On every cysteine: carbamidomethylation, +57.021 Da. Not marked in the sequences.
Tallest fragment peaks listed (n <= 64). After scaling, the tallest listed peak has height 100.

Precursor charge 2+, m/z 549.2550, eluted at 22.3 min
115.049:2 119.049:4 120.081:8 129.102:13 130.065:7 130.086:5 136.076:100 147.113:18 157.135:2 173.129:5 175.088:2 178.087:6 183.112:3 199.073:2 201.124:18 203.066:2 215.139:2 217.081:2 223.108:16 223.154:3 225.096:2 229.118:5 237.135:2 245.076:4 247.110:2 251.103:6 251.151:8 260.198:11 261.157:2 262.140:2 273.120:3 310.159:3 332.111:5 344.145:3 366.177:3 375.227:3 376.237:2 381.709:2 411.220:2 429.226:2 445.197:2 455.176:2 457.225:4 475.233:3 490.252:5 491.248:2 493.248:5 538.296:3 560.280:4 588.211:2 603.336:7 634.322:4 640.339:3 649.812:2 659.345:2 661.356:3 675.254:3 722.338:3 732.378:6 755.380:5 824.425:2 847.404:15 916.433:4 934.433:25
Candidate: YSDEIDDLK [secure]
Chemical formula: C47H72N10O20 | Calculated mass: 1096.4924 Da | Error: +2.7 ppm | Share of listed intensity explained: 68% | Bond coverage: 8 of 8 | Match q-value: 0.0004 | Precursor neutral mass: 1096.495 Da
Annotation: 147.113 is y1, 260.198 is y2, 375.227 is y3, 490.252 is y4, 603.336 is y5, 732.378 is y6, 847.404 is y7, 934.433 is y8, 251.103 is b2, 129.102 is y1-H2O, 130.086 is y1-NH3, 916.433 is y8-H2O, 223.108 is a2, 201.124 is internal-ID-CO, 203.066 is internal-SD, 217.081 is internal-DE-CO, 229.118 is internal-ID, 245.076 is internal-DE, 332.111 is internal-SDE, 344.145 is internal-IDD, 445.197 is internal-SDEI, 136.076 is immonium Y

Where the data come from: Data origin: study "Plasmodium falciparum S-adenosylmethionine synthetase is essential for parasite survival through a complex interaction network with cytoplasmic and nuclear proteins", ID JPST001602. Recorded for this sample: organism: Plasmodium falciparum; strain: NF54; extract: streptavidin pull-down of biotinylated proteins; method: nanoLC-MS/MS Orbitrap Exploris 480 DDA positive mode. The proteins underwent trypsin digestion. Peptides were fragmented with HCD.